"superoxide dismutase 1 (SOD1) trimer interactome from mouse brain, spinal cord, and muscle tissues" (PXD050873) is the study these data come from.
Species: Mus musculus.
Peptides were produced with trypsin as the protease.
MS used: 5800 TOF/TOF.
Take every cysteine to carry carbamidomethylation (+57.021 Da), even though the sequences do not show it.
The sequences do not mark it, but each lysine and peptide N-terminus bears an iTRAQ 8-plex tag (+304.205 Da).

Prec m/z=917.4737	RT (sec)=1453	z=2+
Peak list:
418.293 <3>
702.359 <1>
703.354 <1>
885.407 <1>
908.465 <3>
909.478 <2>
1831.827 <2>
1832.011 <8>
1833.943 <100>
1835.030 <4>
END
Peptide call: IGGHGAEYGAEALER
Confidence in the match: about even
Other contenders: none
Fragment ions: 908.465 [y8] | 418.293 [b1] | 1833.943 [parent]